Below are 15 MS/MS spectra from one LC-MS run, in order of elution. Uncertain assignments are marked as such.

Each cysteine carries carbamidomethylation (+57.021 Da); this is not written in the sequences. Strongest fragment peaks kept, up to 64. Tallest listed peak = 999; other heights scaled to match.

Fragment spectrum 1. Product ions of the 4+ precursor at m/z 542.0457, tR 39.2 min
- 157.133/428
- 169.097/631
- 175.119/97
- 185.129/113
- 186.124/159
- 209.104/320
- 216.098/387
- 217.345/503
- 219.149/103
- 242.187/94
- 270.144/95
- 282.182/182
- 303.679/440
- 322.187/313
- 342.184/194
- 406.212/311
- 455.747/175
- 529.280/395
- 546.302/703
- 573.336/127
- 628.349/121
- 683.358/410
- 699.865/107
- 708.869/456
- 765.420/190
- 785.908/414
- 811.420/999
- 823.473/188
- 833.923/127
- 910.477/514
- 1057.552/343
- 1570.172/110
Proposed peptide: TNVLAHIGVGQDHHIAGQAVK
Confidence: 90%
Runners-up: n/a
Monoisotopic mass: 2164.1501 Da; Precursor mass error: +1.6 ppm; Bonds covered: 5 of 20; Protein's organism: Streptococcus mutans; Precursor neutral mass: 2164.154 Da
Annotation: y14++ 708.869, y10-H2O++ 529.280, b2+ 216.098, y10-H2O+ 1057.552, int LAH 322.187, y15++ 765.420, y8+ 823.473, y6+ 573.336, y14-H2O++ 699.865

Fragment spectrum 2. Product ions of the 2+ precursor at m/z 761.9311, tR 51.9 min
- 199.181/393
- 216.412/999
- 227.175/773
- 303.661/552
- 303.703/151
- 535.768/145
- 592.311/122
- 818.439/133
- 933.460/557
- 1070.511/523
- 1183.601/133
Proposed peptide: ILILHDETLAQTR
Confidence: 90%
Runners-up: n/a
Monoisotopic mass: 1521.8515 Da; Precursor mass error: -2.5 ppm; Bonds covered: 5 of 12; Protein's organism: Streptococcus mutans; Precursor neutral mass: 1521.848 Da
Annotation: b2+ 227.175, y8+ 933.460, y9+ 1070.511, a2+ 199.181, y9++ 535.768, y7+ 818.439, y10+ 1183.601, y10++ 592.311

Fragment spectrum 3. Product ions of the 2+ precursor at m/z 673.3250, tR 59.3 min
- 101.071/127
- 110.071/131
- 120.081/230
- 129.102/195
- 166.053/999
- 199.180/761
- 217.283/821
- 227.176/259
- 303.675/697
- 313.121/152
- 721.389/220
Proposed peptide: LIIDHEPQSFM[Oxidation]
Confidence: 90%
Runners-up: n/a
Monoisotopic mass: 1344.6384 Da; Precursor mass error: -2.2 ppm; Bonds covered: 4 of 10; Protein's organism: Streptococcus mutans; Precursor neutral mass: 1344.635 Da
Annotation: y1+ 166.053, a2+ 199.180, b2+ 227.176, imm F 120.081, b6+ 721.389, y2+ 313.121, imm H 110.071, imm Q 101.071

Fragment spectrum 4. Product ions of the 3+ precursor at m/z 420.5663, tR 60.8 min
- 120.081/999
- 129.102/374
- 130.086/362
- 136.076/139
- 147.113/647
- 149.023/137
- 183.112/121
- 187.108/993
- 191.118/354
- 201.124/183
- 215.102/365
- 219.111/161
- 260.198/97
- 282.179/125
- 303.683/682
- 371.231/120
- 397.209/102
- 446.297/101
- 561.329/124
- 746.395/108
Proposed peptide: DVLSVGQDVTVK
Confidence: 90%
Runners-up: n/a
Monoisotopic mass: 1258.6769 Da; Precursor mass error: +0.1 ppm; Bonds covered: 5 of 11; Protein's organism: Streptococcus mutans; Precursor neutral mass: 1258.677 Da
Annotation: a2+ 187.108, y1+ 147.113, y1-H2O+ 129.102, b2+ 215.102, y1-NH3+ 130.086, int LS 201.124, y5+ 561.329, int LS-H2O 183.112, y7+ 746.395, b4-H2O+ 397.209, y4+ 446.297

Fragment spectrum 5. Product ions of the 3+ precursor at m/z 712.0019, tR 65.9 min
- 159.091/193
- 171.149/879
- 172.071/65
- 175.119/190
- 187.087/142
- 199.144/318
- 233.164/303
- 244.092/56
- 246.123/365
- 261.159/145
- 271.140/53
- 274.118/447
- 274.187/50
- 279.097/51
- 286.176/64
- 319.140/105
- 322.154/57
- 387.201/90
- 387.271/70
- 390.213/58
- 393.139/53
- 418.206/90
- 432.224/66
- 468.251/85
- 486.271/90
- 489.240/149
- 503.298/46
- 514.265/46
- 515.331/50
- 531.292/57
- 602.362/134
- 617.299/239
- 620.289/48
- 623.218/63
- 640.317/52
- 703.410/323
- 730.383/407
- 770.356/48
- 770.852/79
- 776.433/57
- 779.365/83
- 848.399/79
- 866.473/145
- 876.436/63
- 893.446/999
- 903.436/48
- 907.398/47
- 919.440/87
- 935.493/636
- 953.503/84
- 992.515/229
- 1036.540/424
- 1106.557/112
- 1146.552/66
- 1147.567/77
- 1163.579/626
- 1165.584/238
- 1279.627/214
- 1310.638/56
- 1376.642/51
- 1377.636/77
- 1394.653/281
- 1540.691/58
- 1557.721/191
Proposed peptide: YGRISYYDGNSGDQIRNR
Confidence: 60%
Runners-up: another sequence or form, 40%
Precursor neutral mass: 2132.984 Da
Annotation: y12+ 1394.653, y13+ 1557.721, y1+ 175.119, y13++ 779.365, y13-NH3++ 770.852, y12-NH3+ 1377.636, y13-NH3+ 1540.691, y12-H2O+ 1376.642, y13-H2O++ 770.356, b7+ 903.436

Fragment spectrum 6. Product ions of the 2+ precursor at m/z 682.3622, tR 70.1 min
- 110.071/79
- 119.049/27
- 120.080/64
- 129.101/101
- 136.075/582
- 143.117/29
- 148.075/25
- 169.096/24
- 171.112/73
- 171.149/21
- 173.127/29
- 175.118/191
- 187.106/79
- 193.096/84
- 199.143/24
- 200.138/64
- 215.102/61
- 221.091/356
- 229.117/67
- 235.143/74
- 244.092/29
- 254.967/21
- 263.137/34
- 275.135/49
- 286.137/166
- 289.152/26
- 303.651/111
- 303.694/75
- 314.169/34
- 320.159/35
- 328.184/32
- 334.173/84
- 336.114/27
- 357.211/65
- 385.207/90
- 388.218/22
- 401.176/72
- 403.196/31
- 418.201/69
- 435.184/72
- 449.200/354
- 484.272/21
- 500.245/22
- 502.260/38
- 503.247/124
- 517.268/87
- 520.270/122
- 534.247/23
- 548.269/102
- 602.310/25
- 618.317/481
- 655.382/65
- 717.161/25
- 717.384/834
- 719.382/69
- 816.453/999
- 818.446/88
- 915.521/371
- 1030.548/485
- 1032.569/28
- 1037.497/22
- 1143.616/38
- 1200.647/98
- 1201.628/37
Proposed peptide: YGLDVVVTVNER
Confidence: 99%
Runners-up: n/a
Monoisotopic mass: 1362.7143 Da; Precursor mass error: -3.3 ppm; Bonds covered: 10 of 11; Protein's organism: Streptococcus mutans; Precursor neutral mass: 1362.710 Da
Annotation: y7+ 816.453, y6+ 717.384, imm Y 136.075, y9+ 1030.548, y5+ 618.317, y8+ 915.521, b2+ 221.091, b4+ 449.200, y1+ 175.118, int GLD 286.137, a5+ 520.270, b5+ 548.269, y11+ 1200.647, int GLDV 385.207, y4+ 517.268, b3+ 334.173, a2+ 193.096, int DV-CO 187.106, int GL 171.112, y3-NH3+ 401.176, y3+ 418.201, int LD 229.117, int DV 215.102, int DVV 314.169, int LDV 328.184, int NE 244.092, int GL-CO 143.117, int VV 199.143, y4-NH3+ 500.245, int VV-CO 171.149

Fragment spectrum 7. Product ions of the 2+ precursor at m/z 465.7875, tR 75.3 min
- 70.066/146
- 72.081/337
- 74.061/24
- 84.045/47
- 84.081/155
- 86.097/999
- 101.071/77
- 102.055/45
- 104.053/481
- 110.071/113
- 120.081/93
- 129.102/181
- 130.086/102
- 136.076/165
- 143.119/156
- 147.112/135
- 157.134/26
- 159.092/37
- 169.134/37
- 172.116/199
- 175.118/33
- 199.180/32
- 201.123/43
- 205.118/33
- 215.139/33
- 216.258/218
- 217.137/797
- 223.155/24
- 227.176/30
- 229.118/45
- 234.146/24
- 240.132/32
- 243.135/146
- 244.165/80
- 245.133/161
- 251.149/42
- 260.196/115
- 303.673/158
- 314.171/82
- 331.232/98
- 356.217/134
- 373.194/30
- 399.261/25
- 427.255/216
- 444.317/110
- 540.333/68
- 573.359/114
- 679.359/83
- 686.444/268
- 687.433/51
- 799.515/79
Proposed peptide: MLLEIAIK
Confidence: 99%
Runners-up: n/a
Monoisotopic mass: 929.5620 Da; Precursor mass error: -1.6 ppm; Bonds covered: 6 of 7; Protein's organism: Streptococcus mutans; Precursor neutral mass: 929.560 Da
Annotation: imm L/I 86.097, a2+ 217.137, imm M 104.053, y6+ 686.444, int LEIA 427.255, y1-H2O+ 129.102, b2+ 245.133, imm K-NH3 84.081, int LE 243.135, y1+ 147.112, int LLE 356.217, y2+ 260.196, y5+ 573.359, y4+ 444.317, y1-NH3+ 130.086, y3+ 331.232, int EIA 314.171, imm E-H2O 84.045, imm E 102.055, int LE-CO 215.139, int LL-CO 199.180, int LL 227.176

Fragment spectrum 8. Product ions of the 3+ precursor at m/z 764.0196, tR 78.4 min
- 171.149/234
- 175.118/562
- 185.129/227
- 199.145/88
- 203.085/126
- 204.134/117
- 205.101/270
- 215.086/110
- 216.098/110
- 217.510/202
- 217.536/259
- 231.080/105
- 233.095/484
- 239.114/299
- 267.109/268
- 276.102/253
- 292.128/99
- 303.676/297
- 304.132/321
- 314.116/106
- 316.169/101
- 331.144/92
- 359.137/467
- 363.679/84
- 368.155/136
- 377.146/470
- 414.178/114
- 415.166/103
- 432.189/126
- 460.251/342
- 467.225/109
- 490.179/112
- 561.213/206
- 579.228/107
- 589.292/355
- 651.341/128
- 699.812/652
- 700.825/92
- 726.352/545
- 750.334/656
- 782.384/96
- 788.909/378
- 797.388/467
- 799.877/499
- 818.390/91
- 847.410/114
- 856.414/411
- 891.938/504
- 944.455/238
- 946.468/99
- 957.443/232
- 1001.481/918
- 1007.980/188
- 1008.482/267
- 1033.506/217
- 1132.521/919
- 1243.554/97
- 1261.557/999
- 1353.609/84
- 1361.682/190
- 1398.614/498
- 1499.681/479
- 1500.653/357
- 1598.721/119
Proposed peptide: SGMTMAIVTHEMGFAHEVADR
Confidence: 99%
Runners-up: n/a
Monoisotopic mass: 2289.0340 Da; Precursor mass error: +1.3 ppm; Bonds covered: 16 of 20; Protein's organism: Streptococcus mutans; Precursor neutral mass: 2289.037 Da
Annotation: y11+ 1261.557, y10+ 1132.521, y9+ 1001.481, y13++ 750.334, y12++ 699.812, y1+ 175.118, y6+ 726.352, y16++ 891.938, y14++ 799.877, y12+ 1398.614, int MT 233.095, y13+ 1499.681, b4+ 377.146, y7+ 797.388, b4-H2O+ 359.137, y15++ 856.414, y5+ 589.292, y4+ 460.251, int TMA 304.132, int TH 239.114, int MT-CO 205.101, int HE 267.109, y18++ isotope 1008.482, b3+ 276.102, y8+ 944.455, y17++ 957.443, int AI 185.129, b6-H2O+ 561.213, y18++ 1007.980, int THE 368.155, int MA 203.085, y14+ 1598.721, y15-H2O++ 847.410, b5-H2O+ 490.179, int MT-H2O 215.086, int VTHE 467.225, b6+ 579.228, int MAI 316.169, y11-H2O+ 1243.554, y6++ 363.679

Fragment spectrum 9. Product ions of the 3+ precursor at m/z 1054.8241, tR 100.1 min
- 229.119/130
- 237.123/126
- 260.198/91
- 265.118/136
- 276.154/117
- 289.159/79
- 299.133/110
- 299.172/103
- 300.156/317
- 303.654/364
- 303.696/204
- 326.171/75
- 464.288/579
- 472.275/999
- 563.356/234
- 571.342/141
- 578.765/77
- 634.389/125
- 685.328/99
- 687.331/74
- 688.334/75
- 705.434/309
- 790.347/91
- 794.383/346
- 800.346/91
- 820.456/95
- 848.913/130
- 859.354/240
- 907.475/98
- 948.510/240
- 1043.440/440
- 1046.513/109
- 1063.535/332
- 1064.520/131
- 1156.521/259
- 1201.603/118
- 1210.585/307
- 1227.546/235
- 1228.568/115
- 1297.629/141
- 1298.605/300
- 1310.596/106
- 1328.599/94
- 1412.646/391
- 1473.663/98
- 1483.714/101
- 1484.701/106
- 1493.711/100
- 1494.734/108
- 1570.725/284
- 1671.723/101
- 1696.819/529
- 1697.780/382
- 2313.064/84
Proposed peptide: SPHSLYDENLATYTSADSFDQDAAVGFIK
Confidence: 99%
Runners-up: n/a
Monoisotopic mass: 3161.4466 Da; Precursor mass error: +1.2 ppm; Bonds covered: 18 of 28; Protein's organism: Streptococcus mutans; Precursor neutral mass: 3161.450 Da
Annotation: y4+ 464.288, b9+ 1043.440, y13+ 1412.646, y10+ 1063.535, y7+ 705.434, y15+ 1570.725, b10+ 1156.521, y9+ 948.510, b11+ 1227.546, y5+ 563.356, y12+ 1297.629, int TY 265.118, int TY-CO 237.123, y6+ 634.389, y10-NH3+ 1046.513, b12-H2O+ 1310.596, int NLA 299.172, y14+ 1483.714, b6+ 685.328, b13-H2O+ 1473.663, y8+ 820.456, b12+ 1328.599, b7+ 800.346, y2+ 260.198, b10++ 578.765

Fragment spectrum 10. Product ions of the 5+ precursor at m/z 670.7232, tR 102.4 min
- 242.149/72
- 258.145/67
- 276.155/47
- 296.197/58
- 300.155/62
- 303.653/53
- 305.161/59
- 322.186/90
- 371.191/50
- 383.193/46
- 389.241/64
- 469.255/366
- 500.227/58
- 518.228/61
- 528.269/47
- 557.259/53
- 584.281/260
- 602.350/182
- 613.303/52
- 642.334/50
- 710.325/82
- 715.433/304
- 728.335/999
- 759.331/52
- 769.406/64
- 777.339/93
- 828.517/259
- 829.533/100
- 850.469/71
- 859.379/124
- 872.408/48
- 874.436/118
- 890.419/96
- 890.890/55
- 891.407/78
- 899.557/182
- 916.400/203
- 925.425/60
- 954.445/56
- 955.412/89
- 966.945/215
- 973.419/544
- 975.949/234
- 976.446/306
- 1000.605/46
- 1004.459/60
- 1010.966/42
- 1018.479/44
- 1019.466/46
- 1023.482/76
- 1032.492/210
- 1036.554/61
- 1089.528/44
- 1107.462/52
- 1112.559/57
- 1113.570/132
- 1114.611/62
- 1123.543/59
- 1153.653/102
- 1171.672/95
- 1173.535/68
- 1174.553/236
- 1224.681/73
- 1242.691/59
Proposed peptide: AVMDTIKDYHPKGDDYTIISIGGMGSDFFR
Confidence: 90%
Runners-up: n/a
Monoisotopic mass: 3348.5795 Da; Precursor mass error: +0.0 ppm; Bonds covered: 14 of 29; Protein's organism: Streptococcus mutans; Precursor neutral mass: 3348.580 Da
Annotation: y6+ 728.335, y9+ 973.419, y3+ 469.255, b17++ isotope 976.446, y4+ 584.281, b10+ 1174.553, b17++ 975.949, b17-H2O++ 966.945, b18++ 1032.492, y8+ 916.400, y7+ 859.379, b8+ 874.436, y2+ 322.186, y9-H2O+ 955.412, y6-H2O+ 710.325, b18-H2O++ 1023.482, y11+ 1173.535, int SIG 258.145, b5+ 518.228, b16++ 925.425, y2-NH3+ 305.161, b20-H2O++ 1123.543, b6-H2O+ 613.303

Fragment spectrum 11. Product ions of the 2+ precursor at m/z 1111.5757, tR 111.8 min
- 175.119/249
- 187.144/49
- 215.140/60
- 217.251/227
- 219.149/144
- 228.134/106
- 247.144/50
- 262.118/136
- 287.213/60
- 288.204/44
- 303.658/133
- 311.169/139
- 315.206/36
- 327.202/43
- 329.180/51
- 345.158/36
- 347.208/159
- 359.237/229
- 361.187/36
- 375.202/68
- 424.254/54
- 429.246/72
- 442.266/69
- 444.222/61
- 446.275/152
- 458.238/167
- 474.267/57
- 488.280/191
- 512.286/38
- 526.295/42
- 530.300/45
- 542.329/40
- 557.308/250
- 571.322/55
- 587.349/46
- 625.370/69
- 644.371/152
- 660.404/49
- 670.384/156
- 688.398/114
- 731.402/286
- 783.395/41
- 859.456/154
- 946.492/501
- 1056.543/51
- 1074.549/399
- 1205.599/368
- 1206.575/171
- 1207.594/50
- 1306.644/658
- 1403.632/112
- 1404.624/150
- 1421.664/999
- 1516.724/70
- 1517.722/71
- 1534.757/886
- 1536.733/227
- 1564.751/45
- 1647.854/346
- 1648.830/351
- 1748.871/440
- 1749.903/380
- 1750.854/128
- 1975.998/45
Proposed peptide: VFGGLTLLDTMQSQSGVEAIR
Confidence: 99%
Runners-up: n/a
Monoisotopic mass: 2221.1413 Da; Precursor mass error: -2.0 ppm; Bonds covered: 18 of 20; Protein's organism: Streptococcus mutans; Precursor neutral mass: 2221.137 Da
Annotation: y13+ 1421.664, y14+ 1534.757, y12+ 1306.644, y9+ 946.492, y16+ 1748.871, y10+ 1074.549, y11+ 1205.599, y15+ 1647.854, y7+ 731.402, b6-H2O+ 557.308, y1+ 175.119, y3+ 359.237, y4+ 488.280, b7-H2O+ 670.384, y8+ 859.456, y6+ 644.371, a5+ 446.275, y13-NH3+ 1404.624, a2+ 219.149, int FGG 262.118, b7+ 688.398, y13-H2O+ 1403.632, int GGL 228.134, y14-NH3+ 1517.722, y14-H2O+ 1516.724, int FGGL 375.202, int LT 215.140, b5+ 474.267, int GGLT 329.180, y10-H2O+ 1056.543, b2+ 247.144, int LT-CO 187.144, a7+ 660.404, y5+ 587.349, y19+ 1975.998, y2+ 288.204, b4+ 361.187

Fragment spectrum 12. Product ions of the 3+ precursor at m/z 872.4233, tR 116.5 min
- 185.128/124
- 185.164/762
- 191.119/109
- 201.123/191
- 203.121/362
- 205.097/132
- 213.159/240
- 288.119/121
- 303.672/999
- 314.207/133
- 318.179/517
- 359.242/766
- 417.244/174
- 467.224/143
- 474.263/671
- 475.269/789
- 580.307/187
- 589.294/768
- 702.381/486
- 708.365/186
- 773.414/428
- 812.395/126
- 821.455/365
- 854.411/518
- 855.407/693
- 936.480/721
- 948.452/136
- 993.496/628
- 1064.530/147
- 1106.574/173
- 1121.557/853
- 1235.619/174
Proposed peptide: GFIATDAFENTNVEGLYALGDVNGK
Confidence: 90%
Runners-up: n/a
Monoisotopic mass: 2614.2551 Da; Precursor mass error: -2.7 ppm; Bonds covered: 9 of 24; Precursor neutral mass: 2614.248 Da
Annotation: y6+ 589.294, y9+ 936.480, b3+ 318.179, y7+ 702.381, y8+ 773.414, y12+ 1235.619, y4+ 417.244, y11+ 1106.574, b2+ 205.097, int ATD 288.119

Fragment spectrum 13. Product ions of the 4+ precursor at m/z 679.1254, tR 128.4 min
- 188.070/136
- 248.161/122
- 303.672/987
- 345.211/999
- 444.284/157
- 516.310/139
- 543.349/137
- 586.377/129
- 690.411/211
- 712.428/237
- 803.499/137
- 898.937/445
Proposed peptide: IKAYHDLEDALKDIDAVLFVVPTK
Confidence: 90%
Runners-up: n/a
Monoisotopic mass: 2712.4738 Da; Precursor mass error: -0.5 ppm; Bonds covered: 6 of 23; Protein's organism: Streptococcus mutans; Precursor neutral mass: 2712.472 Da
Annotation: y3+ 345.211, y6+ 690.411, y4+ 444.284, y7+ 803.499, y5+ 543.349, y2+ 248.161

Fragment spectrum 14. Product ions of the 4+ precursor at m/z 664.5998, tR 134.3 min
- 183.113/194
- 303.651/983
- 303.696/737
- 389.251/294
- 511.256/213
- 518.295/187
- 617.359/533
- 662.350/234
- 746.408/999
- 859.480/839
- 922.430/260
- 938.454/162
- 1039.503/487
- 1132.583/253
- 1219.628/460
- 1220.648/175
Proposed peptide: TSGGLHGVGSSVVNALSSWLEVEITR
Confidence: 90%
Runners-up: n/a
Monoisotopic mass: 2654.3664 Da; Precursor mass error: +1.4 ppm; Bonds covered: 8 of 25; Protein's organism: Streptococcus mutans; Precursor neutral mass: 2654.370 Da
Annotation: y6+ 746.408, y7+ 859.480, y5+ 617.359, b12+ 1039.503, y10+ 1219.628, y3+ 389.251, b11-H2O+ 922.430, y9+ 1132.583, b12-H2O++ 511.256, y4+ 518.295

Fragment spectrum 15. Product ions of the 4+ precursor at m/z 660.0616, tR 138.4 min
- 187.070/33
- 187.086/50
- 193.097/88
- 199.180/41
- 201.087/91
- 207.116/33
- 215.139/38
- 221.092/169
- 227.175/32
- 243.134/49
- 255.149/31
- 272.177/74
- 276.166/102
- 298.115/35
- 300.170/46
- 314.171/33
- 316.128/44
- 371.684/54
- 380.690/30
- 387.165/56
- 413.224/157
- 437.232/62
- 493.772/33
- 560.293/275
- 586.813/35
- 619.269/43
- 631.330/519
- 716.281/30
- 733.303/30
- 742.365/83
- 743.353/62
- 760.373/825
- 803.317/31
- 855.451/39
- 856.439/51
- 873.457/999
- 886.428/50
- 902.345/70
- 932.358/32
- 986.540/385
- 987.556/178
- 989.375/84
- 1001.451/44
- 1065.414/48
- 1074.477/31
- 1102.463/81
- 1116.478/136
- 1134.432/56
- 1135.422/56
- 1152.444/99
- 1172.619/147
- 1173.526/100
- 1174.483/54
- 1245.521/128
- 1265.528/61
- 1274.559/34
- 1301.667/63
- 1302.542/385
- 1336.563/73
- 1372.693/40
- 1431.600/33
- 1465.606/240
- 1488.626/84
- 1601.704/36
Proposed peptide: YGEDDDRVDSIAEWLLEAFHTR
Confidence: 99%
Runners-up: n/a
Monoisotopic mass: 2636.2143 Da; Precursor mass error: +1.1 ppm; Bonds covered: 13 of 21; Protein's organism: Streptococcus mutans; Precursor neutral mass: 2636.217 Da
Annotation: y7+ 873.457, y6+ 760.373, y5+ 631.330, y8+ 986.540, y4+ 560.293, b13+ 1465.606, b2+ 221.092, y3+ 413.224, y9+ 1172.619, y2+ 276.166, b10+ 1152.444, int AE 201.087, a2+ 193.097, y6-H2O+ 742.365, int WL-CO 272.177, b12+ 1336.563, y10+ 1301.667, y7++ 437.232, y6-NH3+ 743.353, b11+ 1265.528, int AEW 387.165, b10-NH3+ 1135.422, b10-H2O+ 1134.432, y6-H2O++ 371.684, int LE 243.134, b9+ 1065.414, int WL 300.170, int EW 316.128, int LL-CO 199.180, y11+ 1372.693, y7-H2O+ 855.451, int LE-CO 215.139, y9++ 586.813, int GE 187.070, y3++ 207.116, y8++ 493.772, int IAE 314.171, int LL 227.175, y6++ 380.690, b13++ 733.303

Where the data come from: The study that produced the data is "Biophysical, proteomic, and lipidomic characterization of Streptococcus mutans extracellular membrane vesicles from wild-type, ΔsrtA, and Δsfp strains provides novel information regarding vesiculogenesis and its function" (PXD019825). Species: Streptococcus mutans serotype C. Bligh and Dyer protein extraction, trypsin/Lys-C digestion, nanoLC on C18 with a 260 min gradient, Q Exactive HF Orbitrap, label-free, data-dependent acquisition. Experimental condition: material: cytoplasmic membrane; medium: Terleckyj defined medium; genotype: wild type. Digestion enzyme: trypsin. The spectra were recorded on Q Exactive HF.